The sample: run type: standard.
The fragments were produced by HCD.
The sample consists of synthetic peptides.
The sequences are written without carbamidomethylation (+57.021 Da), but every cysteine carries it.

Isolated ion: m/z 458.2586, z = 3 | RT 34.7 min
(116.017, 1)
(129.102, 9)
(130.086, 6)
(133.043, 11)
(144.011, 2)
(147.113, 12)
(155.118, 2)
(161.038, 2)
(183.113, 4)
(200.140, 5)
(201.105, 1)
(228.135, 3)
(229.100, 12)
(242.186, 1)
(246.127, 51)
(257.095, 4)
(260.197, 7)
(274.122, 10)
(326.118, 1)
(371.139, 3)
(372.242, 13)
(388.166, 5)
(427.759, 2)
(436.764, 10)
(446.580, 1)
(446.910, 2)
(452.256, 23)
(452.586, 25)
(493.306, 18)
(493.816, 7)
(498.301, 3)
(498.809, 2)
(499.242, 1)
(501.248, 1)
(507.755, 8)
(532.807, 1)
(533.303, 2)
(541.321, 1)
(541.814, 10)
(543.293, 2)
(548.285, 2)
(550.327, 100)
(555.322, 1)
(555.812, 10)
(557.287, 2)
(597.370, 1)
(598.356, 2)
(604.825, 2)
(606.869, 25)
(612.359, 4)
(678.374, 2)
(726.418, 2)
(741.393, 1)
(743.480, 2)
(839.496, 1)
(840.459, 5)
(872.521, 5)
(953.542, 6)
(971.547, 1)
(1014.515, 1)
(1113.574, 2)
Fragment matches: 147.11 (y1 +K); 260.20 (y2 +L); 743.48 (y6); 372.24 (y6^2); 872.52 (y7 +E); 436.76 (y7^2); 493.31 (y8^2 +L); 550.33 (y9^2 +N); 606.87 (y10^2 +L); 274.12 (b2 +CL); 388.17 (b3 +N); 501.25 (b4 +L); 507.76 (b8^2); 1113.57 (b9 +V); 557.29 (b9^2); 129.10 (y1-18); 130.09 (y1-17); 242.19 (y2-18); 427.76 (y7-18^2); 541.32 (y9-18^2); 541.81 (y9-17^2); 598.36 (y10-17^2); 371.14 (b3-17); 499.24 (b8-17^2); 548.29 (b9-18^2); 604.83 (b10-18^2); 133.04 (a1); 246.13 (a2); 452.26 (precursor-18^3); 452.59 (precursor-17^3); 200.14 (internal LN-28); 228.14 (internal LN)
Shortlist:
#1 CLNLEERVVLK (confident)
Elemental formula: C59H105N17O18S
Precursor mass error: -0.3 ppm
Explained intensity: 81%
Bond coverage: 8 of 10
Observed mass: 1371.754 Da
Residues whose order the peaks leave open: E6-V8